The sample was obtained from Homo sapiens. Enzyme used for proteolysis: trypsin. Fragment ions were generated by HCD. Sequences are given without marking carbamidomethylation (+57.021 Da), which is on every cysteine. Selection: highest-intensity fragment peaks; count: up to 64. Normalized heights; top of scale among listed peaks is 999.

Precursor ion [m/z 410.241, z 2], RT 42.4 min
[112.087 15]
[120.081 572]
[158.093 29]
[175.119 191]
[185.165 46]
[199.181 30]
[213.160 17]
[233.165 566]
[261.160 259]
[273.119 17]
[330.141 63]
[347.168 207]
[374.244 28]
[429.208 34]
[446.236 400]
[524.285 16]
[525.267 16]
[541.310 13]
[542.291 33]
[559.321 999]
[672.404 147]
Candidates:
- FLLVGDR - 0.99
Mods: none
Chemical formula: C38H62N10O10
Calculated mass: 818.4650 Da
Backbone bonds with an ion: 5 of 6
Measured neutral mass: 818.467 Da
Order not shown by the fragments: G5-D6
Assigned peaks:
175.119: y1
347.168: y3
446.236: y4
559.321: y5
672.404: y6
261.160: b2
374.244: b3
158.093: y1-NH3
273.119: y2-NH3
330.141: y3-NH3
429.208: y4-NH3
541.310: y5-H2O
542.291: y5-NH3
233.165: a2
185.165: internal LV-CO
213.160: internal LV
112.087: Imm-R-NH3
120.081: Imm-F